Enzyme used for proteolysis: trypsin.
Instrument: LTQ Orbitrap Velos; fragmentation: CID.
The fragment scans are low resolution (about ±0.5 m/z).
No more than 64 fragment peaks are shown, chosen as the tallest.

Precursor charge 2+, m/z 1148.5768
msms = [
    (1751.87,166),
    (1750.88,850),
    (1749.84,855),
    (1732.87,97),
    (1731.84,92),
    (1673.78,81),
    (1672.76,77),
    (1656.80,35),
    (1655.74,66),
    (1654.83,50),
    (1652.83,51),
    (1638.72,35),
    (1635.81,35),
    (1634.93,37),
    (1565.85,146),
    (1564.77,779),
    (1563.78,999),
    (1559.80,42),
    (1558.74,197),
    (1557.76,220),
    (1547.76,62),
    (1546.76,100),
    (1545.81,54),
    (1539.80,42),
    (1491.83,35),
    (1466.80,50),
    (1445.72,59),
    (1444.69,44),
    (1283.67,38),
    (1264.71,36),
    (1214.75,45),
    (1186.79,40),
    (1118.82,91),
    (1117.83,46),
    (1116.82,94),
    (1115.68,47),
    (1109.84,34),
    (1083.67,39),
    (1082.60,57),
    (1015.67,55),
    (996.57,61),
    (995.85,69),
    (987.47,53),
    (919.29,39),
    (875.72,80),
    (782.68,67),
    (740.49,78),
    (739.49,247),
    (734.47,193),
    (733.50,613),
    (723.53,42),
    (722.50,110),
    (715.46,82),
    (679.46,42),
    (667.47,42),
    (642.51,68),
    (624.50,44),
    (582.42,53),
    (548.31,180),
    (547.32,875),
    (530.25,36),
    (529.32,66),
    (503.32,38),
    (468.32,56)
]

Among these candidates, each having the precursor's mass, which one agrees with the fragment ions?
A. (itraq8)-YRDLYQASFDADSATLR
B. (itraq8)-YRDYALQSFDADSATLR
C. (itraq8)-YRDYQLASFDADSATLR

A, namely (itraq8)-YRDLYQASFDADSATLR. The b and y ions that match come to 19 for A, 16 for B and 16 for C.

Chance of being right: 99%
Peak assignments:
- 468.32: b1
- 529.32: y5-H2O
- 547.32: y5
- 548.31: y5+i
- 624.50: b2
- 715.46: y7-H2O
- 722.50: b3-NH3
- 723.53: b3-NH3+i
- 733.50: y7
- 734.47: y7+i
- 739.49: b3
- 740.49: b3+i
- 987.47: a5
- 1015.67: b5
- 1082.60: y10
- 1083.67: y10+i
- 1115.68: a6
- 1186.79: a7
- 1214.75: b7
- 1283.67: b8-H2O
- 1444.69: y13
- 1539.80: y14-H2O
- 1545.81: b10-H2O
- 1546.76: b10-NH3
- 1547.76: b10-NH3+i
- 1557.76: y14
- 1558.74: y14+i
- 1563.78: b10
- 1564.77: b10+i
- 1634.93: b11
- 1635.81: b11+i
- 1654.83: y15-H2O
- 1655.74: y15-NH3
- 1656.80: y15-NH3+i
- 1672.76: y15
- 1673.78: y15+i
- 1731.84: b12-H2O
- 1749.84: b12
- 1750.88: b12+i